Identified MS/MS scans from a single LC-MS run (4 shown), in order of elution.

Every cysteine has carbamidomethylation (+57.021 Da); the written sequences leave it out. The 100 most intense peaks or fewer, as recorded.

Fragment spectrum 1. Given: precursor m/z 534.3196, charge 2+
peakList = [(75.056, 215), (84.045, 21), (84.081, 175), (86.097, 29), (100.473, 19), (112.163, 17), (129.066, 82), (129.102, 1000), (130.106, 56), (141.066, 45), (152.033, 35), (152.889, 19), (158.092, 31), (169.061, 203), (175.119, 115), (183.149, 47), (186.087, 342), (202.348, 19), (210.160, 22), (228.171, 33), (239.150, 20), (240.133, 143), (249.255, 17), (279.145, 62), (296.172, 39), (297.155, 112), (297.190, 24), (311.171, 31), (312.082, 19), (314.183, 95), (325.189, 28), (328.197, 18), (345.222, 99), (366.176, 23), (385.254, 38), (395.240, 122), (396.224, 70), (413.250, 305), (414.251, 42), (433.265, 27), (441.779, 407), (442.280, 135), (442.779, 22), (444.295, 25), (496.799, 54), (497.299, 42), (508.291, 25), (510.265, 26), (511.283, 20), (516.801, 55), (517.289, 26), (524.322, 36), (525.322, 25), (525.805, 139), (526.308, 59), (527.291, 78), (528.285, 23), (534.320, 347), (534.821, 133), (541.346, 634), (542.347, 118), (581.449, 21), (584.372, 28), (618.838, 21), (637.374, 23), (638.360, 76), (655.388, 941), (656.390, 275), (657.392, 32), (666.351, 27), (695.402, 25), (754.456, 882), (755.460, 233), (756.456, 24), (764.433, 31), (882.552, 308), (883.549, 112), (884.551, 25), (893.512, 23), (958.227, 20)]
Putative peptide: GQKVNPVGLR (prob. 0.99)
Formula: C46H82N16O13
Observed mass: 1066.625 Da
Peak assignments: 655.388: y6, 754.456: y7, 541.346: y5, 441.779: y8^2+, 534.320: prec^2+, 186.087: b2, 882.552: y8, 413.250: b4, 656.390: y6 13C, 755.460: y7 13C, 169.061: b2-NH3, 84.081: immonium K-NH3, 525.805: prec-NH3^2+, 442.280: y8^2+ 13C, 534.821: prec^2+ 13C, 395.240: b4-H2O, 542.347: y5 13C, 175.119: y1, 297.155: b3-NH3, 883.549: y8 13C, 345.222: y3, 314.183: b3, 527.291: b5, 638.360: y6-NH3, 396.224: b4-NH3, 526.308: prec-NH3^2+ 13C, 414.251: b4 13C, 296.172: b3-H2O, 385.254: a4, 524.322: y5-NH3, 228.171: int. KV, 657.392: y6 13C2, 311.171: int. VNP, 158.092: a2, 86.097: immonium L/I, 433.265: y8-NH3^2+, 510.265: b5-NH3, 444.295: y4, 525.322: y5-NH3 13C, 884.551: y8 13C2, 756.456: y7 13C2, 893.512: b9, 442.779: y8^2+ 13C2, 84.045: immonium Q-NH3, 328.197: y6^2+

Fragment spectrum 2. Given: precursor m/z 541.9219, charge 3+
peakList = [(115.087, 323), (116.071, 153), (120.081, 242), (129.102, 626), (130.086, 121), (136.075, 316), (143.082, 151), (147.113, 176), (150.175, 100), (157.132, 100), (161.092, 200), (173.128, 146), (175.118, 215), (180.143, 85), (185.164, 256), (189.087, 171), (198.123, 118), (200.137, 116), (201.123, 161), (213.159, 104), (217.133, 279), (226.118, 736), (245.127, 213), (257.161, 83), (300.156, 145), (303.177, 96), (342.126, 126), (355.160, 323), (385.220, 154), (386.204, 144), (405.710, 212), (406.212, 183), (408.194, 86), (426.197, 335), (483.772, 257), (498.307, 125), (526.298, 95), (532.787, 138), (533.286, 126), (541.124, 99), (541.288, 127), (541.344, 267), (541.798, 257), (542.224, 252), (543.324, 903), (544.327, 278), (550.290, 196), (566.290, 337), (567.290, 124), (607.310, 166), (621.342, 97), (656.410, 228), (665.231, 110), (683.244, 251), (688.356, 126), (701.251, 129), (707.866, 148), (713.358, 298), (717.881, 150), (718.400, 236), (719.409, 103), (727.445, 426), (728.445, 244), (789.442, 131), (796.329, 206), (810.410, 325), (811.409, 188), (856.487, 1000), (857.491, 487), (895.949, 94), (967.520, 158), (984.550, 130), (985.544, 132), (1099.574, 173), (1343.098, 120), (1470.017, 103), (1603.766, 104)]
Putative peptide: EM[+15.9949]GHTELPFYQQK (prob. 0.90)
Formula: C72H106N18O23S
Observed mass: 1622.744 Da
Peak assignments: 129.102: y1-H2O, 566.290: y4, 810.410: y6, 136.075: immonium Y, 713.358: y5, 683.244: b6-H2O, 120.081: immonium F, 405.710: y6^2+, 796.329: b7-H2O, 811.409: y6 13C, 406.212: y6^2+ 13C, 147.113: y1, 385.220: y3-H2O, 386.204: y3-NH3, 701.251: b6, 342.126: b6-H2O^2+, 567.290: y4 13C, 130.086: y1-NH3, 257.161: y2-H2O

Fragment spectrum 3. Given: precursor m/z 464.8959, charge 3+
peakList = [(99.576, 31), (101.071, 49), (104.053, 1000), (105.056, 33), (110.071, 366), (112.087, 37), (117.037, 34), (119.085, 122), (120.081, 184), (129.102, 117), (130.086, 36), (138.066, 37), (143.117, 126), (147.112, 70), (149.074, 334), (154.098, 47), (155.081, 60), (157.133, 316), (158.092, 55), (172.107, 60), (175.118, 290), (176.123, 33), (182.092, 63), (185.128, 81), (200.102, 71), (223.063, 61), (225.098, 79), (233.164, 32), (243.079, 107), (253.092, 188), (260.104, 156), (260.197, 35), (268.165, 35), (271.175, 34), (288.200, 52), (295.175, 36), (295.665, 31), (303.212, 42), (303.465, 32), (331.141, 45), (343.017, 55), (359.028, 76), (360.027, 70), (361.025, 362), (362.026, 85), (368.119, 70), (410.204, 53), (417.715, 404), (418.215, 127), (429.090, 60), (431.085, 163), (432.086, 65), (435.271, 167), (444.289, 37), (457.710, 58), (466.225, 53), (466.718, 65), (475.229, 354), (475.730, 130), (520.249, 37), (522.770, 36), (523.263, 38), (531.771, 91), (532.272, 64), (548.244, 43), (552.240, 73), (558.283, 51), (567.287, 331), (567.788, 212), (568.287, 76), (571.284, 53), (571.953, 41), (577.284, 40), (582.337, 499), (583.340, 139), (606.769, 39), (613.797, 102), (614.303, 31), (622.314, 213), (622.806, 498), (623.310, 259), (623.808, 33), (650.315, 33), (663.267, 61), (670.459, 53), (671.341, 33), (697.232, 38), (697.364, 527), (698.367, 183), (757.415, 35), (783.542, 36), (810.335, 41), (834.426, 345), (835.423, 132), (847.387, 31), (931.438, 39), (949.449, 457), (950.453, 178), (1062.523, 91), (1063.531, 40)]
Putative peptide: MQAIDHDFFIR (prob. 0.99)
Formula: C63H93N17O17S
Observed mass: 1391.666 Da
Peak assignments: 104.053: immonium M, 697.364: y5, 582.337: y4, 622.806: y10-NH3^2+, 949.449: y7, 417.715: y6^2+, 110.071: immonium H, 475.229: y7^2+, 834.426: y6, 567.287: y9^2+, 157.133: int. AI-CO, 175.118: y1, 623.310: y10-NH3^2+ 13C, 622.314: y10-H2O^2+, 567.788: y9^2+ 13C, 253.092: int. DH, 120.081: immonium F, 698.367: y5 13C, 950.453: y7 13C, 435.271: y3, 260.104: b2, 583.340: y4 13C, 835.423: y6 13C, 475.730: y7^2+ 13C, 418.215: y6^2+ 13C, 243.079: b2-NH3, 531.771: y8^2+, 1062.523: y8, 185.128: int. AI, 225.098: int. DH-CO, 568.287: y9^2+ 13C2, 200.102: int. QA, 368.119: int. DHD, 466.718: y7-NH3^2+, 532.272: y8^2+ 13C, 172.107: int. QA-CO, 158.092: y1-NH3, 288.200: y2, 558.283: y9-H2O^2+, 101.071: immonium Q, 331.141: b3, 1063.531: y8 13C, 931.438: y7-H2O, 523.263: y8-NH3^2+, 112.087: immonium R-NH3, 522.770: y8-H2O^2+, 271.175: y2-NH3, 623.808: y10-NH3^2+ 13C2, 105.056: immonium M 13C, 176.123: y1 13C

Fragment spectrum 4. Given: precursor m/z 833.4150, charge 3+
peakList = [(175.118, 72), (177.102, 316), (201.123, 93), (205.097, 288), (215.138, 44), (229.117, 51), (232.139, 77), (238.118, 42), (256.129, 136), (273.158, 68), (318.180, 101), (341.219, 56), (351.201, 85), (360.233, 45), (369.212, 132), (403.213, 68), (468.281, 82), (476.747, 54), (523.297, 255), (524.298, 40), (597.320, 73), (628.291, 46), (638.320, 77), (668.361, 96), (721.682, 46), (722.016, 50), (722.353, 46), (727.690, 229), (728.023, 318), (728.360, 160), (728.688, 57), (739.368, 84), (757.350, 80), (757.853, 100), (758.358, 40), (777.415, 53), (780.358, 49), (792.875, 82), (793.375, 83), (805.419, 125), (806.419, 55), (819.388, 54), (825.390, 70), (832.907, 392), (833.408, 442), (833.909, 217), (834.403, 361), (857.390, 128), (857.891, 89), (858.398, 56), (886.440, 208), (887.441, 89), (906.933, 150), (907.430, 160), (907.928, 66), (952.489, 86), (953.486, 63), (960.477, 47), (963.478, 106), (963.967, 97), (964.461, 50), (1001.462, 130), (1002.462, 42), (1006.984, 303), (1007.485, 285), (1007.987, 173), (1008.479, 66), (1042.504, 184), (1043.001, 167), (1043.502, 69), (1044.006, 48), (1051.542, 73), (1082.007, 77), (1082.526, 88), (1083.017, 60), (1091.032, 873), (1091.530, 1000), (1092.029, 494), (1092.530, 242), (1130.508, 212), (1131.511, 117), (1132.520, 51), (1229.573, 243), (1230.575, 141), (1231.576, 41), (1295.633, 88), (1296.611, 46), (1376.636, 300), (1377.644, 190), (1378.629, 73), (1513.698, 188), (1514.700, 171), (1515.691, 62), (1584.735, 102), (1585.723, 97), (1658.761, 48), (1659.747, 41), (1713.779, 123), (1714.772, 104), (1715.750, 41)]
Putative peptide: GFIPASLVEAHFVEDFTDYKGR (prob. 0.99)
Formula: C116H168N28O34
Observed mass: 2497.223 Da
Peak assignments: 1091.530: y19^2+ 13C, 1091.032: y19^2+, 1092.029: y19^2+ 13C2, 833.408: prec^3+, 728.023: y19^3+ 13C, 177.102: a2, 1006.984: y17^2+, 1376.636: y11, 205.097: b2, 1007.485: y17^2+ 13C, 523.297: y4, 1229.573: y10, 1092.530: y19^2+ 13C3, 727.690: y19^3+, 1130.508: y9, 886.440: y7, 1377.644: y11 13C, 1513.698: y12, 1042.504: y18^2+, 1007.987: y17^2+ 13C2, 1514.700: y12 13C, 1043.001: y18^2+ 13C, 907.430: y15^2+ 13C, 728.360: y19^3+ 13C2, 906.933: y15^2+, 1230.575: y10 13C, 256.129: int. PAS, 369.212: int. IPAS, 1001.462: y8, 857.390: y14^2+, 1713.779: y14, 1131.511: y9 13C, 963.478: y16^2+, 1714.772: y14 13C, 1584.735: y13, 318.180: b3, 757.853: y12^2+ 13C, 201.123: int. SL, 857.891: y14^2+ 13C, 887.441: y7 13C, 1082.526: y19-NH3^2+, 739.368: y6, 793.375: y13^2+ 13C, 792.875: y13^2+, 468.281: int. PASLV, 757.350: y12^2+, 232.139: y2, 638.320: y5, 1082.007: y19-H2O^2+, 597.320: int. PASLVE, 175.118: y1, 1043.502: y18^2+ 13C2, 907.928: y15^2+ 13C2, 1515.691: y12 13C2, 728.688: y19^3+ 13C3, 858.398: y14^2+ 13C2, 229.117: int. VE, 1132.520: y9 13C2, 1044.006: y18^2+ 13C3, 360.233: y3, 1002.462: y8 13C, 238.118: int. PAS-H2O, 1231.576: y10 13C2, 524.298: y4 13C, 758.358: y12^2+ 13C2

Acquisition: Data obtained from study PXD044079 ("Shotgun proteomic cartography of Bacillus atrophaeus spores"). The biological material was derived from Bacillus atrophaeus ATCC 9372. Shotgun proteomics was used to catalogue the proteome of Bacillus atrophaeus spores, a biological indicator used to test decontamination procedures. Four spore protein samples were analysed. The sample: strain: ATCC 9372; material: spores; extract: SDS-PAGE single band, trypsin digest. Digestion was done with trypsin. The peptides were measured on Q Exactive HF.